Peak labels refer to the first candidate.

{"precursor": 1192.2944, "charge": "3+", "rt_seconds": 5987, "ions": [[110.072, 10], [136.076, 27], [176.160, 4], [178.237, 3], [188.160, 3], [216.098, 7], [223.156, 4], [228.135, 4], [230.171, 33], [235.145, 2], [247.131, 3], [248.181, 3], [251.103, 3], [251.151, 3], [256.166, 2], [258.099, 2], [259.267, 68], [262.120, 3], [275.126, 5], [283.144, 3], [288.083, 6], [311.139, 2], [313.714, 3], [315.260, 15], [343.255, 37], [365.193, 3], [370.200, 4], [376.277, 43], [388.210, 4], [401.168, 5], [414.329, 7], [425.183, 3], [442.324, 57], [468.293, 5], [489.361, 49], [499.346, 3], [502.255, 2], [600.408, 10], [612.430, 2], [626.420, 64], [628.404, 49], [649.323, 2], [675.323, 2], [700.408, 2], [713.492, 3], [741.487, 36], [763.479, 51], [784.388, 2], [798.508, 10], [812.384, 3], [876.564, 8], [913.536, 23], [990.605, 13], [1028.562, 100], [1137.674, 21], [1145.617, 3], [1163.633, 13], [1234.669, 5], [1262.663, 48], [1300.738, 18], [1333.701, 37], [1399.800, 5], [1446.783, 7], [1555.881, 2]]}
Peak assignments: y1 = 376.277; y2 = 489.361; y3 = 626.420; y3^2 = 313.714; y4 = 763.479; y5 = 876.564; y6 = 990.605; y7 = 1137.674; y8 = 1300.738; y9 = 1399.800; y9^2 = 700.408; b1 = 343.255; b2 = 442.324; b3 = 628.404; b4 = 741.487; b5 = 798.508; b6 = 913.536; b7 = 1028.562; b9 = 1262.663; b10 = 1333.701; b11 = 1446.783; a1 = 315.260; a2 = 414.329; a3 = 600.408; a4 = 713.492; a9 = 1234.669; internal-NT = 216.098; internal-IH-28 = 223.156; internal-LN = 228.135; internal-HH-28 = 247.131; internal-IH = 251.151; internal-AAL = 256.166; internal-FN = 262.120; internal-HH = 275.126; internal-YF-28 = 283.144; internal-GDD = 288.083; internal-YF = 311.139; internal-NIH = 365.193; internal-IHH = 388.210; internal-LGDD = 401.168; internal-YFN = 425.183; internal-NIHH = 502.255; Imm-H = 110.072; Imm-Y = 136.076; whole tag = 230.171
Candidates, best first:
1. (+229.16)-LVWLGDDYAALNTNEDGVVYFNIHHIK(+229.16) (confidence 99%)
Calculated mass: 3573.8662 Da
Mass error: -1.3 ppm
Matched intensity: 87%
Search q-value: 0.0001
Protein: Spore coat protein B (cotB, P07789)
Residues: 117-143
Neutral mass: 3573.861 Da

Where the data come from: Taxon: Bacillus subtilis PY79. Peptides were produced with trypsin as the protease. The measurements were made on Orbitrap Fusion.